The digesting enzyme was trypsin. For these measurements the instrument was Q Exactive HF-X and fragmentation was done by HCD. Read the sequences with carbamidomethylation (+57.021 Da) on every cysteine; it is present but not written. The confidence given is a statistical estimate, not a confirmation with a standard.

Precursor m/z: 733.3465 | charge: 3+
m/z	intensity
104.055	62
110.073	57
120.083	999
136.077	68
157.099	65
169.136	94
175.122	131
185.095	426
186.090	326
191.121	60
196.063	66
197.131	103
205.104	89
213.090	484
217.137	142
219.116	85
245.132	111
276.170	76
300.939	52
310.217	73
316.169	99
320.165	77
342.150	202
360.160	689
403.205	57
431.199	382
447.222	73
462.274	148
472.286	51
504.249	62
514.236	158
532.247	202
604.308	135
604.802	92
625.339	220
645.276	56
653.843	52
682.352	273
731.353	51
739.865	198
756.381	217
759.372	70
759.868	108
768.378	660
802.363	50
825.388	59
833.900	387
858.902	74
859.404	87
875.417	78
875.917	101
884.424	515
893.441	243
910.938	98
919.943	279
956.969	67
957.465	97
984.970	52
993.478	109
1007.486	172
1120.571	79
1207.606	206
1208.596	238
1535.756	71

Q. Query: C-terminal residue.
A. Arginine (R)

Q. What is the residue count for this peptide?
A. Residue count: 20.

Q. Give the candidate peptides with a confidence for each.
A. DPFATMGN(+0.98)GVSLNHMYSVTR - 99%

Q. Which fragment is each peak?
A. y1 = 175.122 | y2 = 276.170 | y4 = 462.274 | y5 = 625.339 | y6 = 756.381 | y7 = 893.441 | y7(2+) = 447.222 | y8 = 1007.486 | y8(2+) = 504.249 | y9 = 1120.571 | y10 = 1207.606 | y10(2+) = 604.308 | y11(2+) = 653.843 | y12(2+) = 682.352 | y13(2+) = 739.865 | y14 = 1535.756 | y14(2+) = 768.378 | y15(2+) = 833.900 | y16(2+) = 884.424 | y17(2+) = 919.943 | y18(2+) = 993.478 | b2 = 213.090 | b3 = 360.160 | b4 = 431.199 | b5 = 532.247 | y13-17(2+) = 731.353 | y14-18(2+) = 759.372 | y14-17(2+) = 759.868 | y15-17(2+) = 825.388 | y16-17(2+) = 875.917 | y17-18(2+) = 910.938 | y18-17(2+) = 984.970 | b3-18 = 342.150 | b5-18 = 514.236 | b6-18 = 645.276 | a2 = 185.095 | a4 = 403.205 | internal GV = 157.099 | internal FA-28 = 191.121 | internal PF-28 = 217.137 | internal FA = 219.116 | internal PF = 245.132 | internal PFA = 316.169 | internal FAT = 320.165 | immonium M = 104.055 | immonium H = 110.073 | immonium F = 120.083 | immonium Y = 136.077

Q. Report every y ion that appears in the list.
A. y1, y2, y4, y5, y6, y7, y8, y9, y10, y11, y12, y13, y14, y15, y16, y17 and y18.

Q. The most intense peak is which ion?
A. m/z 120.083 is assigned as immonium F, that is, the immonium ion of phenylalanine.

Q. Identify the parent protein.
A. Arginine deiminase (arcA, A0AAW8RAT9, Carnobacterium divergens), residues 164 to 183.